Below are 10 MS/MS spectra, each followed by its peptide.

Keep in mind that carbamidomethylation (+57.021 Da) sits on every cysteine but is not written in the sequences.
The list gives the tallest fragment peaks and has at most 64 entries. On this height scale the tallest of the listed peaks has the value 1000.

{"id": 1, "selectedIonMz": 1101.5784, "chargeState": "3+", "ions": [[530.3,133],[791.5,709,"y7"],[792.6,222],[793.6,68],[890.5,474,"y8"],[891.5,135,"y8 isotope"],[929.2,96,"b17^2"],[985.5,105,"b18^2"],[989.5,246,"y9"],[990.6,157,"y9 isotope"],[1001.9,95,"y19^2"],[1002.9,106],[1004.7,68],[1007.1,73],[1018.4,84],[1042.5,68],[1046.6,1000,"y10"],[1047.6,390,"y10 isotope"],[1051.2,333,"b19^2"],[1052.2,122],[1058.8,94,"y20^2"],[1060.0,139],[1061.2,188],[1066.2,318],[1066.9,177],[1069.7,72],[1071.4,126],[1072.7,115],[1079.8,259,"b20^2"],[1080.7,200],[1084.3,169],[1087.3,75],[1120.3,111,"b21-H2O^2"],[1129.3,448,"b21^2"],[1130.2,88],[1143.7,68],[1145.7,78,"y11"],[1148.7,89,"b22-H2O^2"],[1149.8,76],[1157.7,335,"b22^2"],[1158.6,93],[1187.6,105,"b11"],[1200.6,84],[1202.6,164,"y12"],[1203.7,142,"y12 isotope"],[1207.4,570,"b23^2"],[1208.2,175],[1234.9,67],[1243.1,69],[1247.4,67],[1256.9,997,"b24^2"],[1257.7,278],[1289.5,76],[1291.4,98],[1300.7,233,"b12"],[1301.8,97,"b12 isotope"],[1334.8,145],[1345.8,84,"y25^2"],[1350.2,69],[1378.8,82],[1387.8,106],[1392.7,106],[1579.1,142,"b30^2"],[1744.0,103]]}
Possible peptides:
1) VTEAVLSDDTRLPADLCIMGVGVVPATDFIK (high)

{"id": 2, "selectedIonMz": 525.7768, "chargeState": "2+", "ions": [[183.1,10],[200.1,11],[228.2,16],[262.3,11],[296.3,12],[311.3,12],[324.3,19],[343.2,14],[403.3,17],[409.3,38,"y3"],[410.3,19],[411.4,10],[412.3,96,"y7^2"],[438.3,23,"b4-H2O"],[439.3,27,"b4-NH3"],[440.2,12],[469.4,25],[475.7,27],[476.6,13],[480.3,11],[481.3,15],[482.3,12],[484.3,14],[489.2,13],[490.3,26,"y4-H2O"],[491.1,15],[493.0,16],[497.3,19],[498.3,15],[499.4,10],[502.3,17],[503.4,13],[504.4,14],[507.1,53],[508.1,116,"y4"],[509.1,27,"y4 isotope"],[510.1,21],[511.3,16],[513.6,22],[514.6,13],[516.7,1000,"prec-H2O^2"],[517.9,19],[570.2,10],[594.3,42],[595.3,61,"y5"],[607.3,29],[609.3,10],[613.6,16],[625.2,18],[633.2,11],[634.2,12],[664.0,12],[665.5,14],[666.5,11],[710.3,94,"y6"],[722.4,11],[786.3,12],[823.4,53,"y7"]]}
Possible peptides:
1) QVIDSVFDK (very high)

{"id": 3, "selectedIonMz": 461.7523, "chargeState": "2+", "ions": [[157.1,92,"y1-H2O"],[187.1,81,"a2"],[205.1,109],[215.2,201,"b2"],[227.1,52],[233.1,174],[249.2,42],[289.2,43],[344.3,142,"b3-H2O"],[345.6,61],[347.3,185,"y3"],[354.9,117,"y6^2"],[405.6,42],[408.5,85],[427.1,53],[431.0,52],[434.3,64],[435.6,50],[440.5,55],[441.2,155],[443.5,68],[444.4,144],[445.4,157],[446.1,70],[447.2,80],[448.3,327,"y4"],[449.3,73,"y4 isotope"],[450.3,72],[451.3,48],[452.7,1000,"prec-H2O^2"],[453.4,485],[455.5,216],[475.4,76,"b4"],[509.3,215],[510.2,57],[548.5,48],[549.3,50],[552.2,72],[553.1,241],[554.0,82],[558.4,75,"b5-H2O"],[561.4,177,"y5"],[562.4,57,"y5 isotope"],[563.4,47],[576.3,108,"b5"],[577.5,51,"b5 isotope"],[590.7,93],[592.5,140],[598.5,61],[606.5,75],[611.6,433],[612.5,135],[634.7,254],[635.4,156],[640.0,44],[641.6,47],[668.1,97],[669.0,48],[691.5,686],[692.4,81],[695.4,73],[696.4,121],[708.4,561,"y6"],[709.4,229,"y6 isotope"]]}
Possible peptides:
1) LTFLTGDR (very high)

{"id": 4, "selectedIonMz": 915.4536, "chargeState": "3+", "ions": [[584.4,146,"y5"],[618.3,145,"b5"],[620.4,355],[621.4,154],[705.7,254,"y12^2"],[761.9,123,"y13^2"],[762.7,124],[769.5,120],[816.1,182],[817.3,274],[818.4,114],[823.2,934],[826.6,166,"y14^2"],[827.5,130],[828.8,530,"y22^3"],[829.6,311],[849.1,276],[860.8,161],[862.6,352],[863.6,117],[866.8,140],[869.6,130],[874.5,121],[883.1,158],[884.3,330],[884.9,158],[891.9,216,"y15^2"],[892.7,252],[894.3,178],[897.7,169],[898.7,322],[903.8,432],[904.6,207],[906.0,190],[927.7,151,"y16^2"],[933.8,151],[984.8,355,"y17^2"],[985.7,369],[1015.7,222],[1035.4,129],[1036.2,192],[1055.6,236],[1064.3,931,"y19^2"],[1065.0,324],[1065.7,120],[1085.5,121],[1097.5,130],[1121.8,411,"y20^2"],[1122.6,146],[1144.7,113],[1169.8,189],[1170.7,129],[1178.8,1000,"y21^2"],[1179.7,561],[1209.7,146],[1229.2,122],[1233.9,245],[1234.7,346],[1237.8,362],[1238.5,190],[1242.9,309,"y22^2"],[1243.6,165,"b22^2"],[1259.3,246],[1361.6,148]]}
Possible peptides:
1) FLQNDGTDAMEIINSPHNYPINLK (high)

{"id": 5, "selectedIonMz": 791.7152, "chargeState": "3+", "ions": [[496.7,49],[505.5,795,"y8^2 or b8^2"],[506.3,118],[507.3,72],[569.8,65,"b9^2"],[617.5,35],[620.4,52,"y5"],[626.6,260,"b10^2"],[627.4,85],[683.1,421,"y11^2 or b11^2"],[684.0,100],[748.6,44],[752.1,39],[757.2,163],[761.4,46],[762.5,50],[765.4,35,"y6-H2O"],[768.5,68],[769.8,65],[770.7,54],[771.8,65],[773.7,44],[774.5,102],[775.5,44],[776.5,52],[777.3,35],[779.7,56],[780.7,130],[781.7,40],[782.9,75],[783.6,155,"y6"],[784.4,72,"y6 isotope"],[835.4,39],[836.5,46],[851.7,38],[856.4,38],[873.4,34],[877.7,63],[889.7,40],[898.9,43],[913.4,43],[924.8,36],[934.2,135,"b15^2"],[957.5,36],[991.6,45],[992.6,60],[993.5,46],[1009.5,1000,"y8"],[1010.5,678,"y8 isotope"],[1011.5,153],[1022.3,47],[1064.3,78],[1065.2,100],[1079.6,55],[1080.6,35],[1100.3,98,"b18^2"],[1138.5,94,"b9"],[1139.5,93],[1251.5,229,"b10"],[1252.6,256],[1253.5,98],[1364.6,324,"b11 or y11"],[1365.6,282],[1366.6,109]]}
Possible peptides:
1) VFIMDNCEELIPEYLNFAR (high)

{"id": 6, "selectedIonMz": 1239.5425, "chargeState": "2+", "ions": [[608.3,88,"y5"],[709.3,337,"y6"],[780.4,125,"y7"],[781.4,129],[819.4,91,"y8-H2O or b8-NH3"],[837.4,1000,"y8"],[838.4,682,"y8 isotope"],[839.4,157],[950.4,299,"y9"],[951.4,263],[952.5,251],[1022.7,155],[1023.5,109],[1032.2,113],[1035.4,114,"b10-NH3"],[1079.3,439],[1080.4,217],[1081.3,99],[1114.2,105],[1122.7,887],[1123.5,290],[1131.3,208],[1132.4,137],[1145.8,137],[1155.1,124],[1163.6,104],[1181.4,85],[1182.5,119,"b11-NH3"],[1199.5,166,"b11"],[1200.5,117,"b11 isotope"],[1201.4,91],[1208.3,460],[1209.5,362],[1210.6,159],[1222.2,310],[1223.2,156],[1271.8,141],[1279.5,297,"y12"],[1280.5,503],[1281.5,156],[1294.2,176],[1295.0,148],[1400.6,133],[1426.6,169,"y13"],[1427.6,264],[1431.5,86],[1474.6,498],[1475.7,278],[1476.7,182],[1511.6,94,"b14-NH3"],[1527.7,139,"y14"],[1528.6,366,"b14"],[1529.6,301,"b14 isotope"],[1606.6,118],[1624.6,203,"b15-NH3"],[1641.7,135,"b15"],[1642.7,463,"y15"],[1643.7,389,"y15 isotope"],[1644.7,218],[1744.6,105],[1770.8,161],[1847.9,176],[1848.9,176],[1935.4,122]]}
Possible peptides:
1) VAMDQSGFDTFAEEIGATQDSMK (very high)

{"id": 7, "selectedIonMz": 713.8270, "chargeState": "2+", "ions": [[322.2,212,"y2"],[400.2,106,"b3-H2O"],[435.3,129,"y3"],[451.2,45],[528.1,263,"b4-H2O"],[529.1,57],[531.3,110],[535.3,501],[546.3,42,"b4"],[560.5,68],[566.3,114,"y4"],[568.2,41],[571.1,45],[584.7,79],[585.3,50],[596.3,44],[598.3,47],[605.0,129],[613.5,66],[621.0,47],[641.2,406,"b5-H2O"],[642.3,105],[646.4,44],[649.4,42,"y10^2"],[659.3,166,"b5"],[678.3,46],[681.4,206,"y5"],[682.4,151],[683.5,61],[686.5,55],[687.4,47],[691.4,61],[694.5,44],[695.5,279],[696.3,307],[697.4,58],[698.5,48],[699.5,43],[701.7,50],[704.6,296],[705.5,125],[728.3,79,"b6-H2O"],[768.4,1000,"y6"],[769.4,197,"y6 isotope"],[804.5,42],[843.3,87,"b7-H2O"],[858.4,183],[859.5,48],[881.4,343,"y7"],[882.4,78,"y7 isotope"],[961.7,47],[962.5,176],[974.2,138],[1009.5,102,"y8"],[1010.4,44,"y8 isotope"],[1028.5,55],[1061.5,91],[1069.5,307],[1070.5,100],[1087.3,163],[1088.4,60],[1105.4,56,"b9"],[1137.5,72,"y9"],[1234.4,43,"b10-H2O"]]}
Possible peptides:
1) ECQQLSDMIFR (very high)

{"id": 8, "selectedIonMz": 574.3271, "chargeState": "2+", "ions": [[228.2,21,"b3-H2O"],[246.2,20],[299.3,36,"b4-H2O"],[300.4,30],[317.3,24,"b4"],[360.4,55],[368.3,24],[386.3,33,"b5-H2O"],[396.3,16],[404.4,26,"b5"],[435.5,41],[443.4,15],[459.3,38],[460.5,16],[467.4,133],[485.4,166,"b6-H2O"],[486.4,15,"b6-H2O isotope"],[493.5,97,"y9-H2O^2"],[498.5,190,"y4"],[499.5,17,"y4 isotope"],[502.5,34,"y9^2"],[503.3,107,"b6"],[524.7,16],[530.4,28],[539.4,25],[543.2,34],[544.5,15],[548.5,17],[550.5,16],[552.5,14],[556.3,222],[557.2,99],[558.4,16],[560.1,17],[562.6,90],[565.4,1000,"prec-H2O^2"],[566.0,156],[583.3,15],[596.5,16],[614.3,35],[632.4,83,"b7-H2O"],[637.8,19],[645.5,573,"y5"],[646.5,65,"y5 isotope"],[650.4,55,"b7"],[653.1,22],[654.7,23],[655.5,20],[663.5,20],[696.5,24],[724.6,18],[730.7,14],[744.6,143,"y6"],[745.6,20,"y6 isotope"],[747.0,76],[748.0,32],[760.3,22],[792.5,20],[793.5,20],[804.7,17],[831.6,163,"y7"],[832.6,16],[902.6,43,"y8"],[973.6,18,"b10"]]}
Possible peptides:
1) SGTASVFPILR (very high)

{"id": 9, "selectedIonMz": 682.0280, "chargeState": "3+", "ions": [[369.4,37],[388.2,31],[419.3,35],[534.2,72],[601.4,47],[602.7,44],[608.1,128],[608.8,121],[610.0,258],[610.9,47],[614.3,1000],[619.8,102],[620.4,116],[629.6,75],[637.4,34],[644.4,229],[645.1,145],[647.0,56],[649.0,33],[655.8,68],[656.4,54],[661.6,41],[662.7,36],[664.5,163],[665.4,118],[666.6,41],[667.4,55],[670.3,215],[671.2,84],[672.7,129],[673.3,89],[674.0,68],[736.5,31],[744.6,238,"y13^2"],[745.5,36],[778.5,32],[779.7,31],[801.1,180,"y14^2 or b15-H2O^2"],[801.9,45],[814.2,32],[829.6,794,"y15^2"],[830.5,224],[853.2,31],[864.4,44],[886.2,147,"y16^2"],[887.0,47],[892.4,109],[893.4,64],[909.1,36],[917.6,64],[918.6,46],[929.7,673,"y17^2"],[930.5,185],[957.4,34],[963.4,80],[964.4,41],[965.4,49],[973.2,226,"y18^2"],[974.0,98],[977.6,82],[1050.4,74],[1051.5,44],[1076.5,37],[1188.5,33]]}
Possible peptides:
1) VSSLGLNEQELTFLSHAAK (high)

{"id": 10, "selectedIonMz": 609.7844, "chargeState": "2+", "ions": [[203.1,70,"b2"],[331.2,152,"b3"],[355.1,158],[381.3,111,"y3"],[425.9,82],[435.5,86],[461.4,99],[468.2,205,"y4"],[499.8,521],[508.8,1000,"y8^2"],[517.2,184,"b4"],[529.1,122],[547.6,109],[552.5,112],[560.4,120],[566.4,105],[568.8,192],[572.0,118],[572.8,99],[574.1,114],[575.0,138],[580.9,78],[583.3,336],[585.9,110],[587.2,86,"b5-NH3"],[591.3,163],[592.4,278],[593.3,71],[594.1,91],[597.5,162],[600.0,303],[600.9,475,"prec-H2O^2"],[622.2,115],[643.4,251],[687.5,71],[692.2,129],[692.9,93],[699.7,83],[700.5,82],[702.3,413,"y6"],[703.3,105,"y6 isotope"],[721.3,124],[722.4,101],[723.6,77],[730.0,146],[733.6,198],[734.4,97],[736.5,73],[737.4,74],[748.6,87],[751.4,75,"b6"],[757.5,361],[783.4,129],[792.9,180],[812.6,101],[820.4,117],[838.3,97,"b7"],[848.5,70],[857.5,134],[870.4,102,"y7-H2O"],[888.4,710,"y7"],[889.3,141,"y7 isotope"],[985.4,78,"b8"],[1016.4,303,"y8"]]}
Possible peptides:
1) AMQWSFSFSK (very high)

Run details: Material from Magallana gigas was analysed. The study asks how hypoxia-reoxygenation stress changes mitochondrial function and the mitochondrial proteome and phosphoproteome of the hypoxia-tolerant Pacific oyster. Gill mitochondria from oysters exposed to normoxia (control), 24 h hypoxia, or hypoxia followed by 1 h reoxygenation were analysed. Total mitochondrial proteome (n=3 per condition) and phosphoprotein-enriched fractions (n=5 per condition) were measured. Proteolytic enzyme: trypsin. Fragment m/z values are accurate only to about 0.5.